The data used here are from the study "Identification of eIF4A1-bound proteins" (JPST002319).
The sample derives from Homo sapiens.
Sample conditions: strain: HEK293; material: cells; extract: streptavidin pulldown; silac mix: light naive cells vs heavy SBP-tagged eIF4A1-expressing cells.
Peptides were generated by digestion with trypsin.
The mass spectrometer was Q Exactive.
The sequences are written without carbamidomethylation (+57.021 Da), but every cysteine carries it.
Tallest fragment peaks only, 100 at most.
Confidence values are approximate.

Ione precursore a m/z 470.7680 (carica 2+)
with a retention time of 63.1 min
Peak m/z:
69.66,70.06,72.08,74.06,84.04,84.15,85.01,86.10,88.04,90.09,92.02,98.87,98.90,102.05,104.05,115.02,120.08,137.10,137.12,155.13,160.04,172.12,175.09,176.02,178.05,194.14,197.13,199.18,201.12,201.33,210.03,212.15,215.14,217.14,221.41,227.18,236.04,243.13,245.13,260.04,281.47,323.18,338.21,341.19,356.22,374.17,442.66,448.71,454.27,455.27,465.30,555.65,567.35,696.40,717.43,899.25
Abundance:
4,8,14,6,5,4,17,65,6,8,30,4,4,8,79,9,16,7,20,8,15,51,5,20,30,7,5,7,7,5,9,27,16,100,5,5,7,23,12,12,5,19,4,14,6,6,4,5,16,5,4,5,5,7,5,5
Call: MLEILEGK[Label:13C(6)15N(2)]
Assignment confidence: 0.99
PTMs: a heavy SILAC label on K8; Monoisotopic mass: 939.5191 Da; Explained intensity: 57%; Bonds covered: 6 of 7; Protein: Eukaryotic translation initiation factor 4 gamma 2 (EIF4G2, P78344); Location: 715-722
Interpreted peaks:
mz,ion
84.04,immonium E-H2O
86.10,immonium L/I
102.05,immonium E
104.05,immonium M
137.12,y1-H2O+
155.13,y1+
194.14,y2-H2O+
199.18,internal IL-CO
212.15,y2+
215.14,internal LE-CO
217.14,a2+
227.18,internal IL
243.13,internal LE
245.13,b2+
323.18,y3-H2O+
341.19,y3+
356.22,internal LEI
374.17,b3+
454.27,y4+
567.35,y5+
696.40,y6+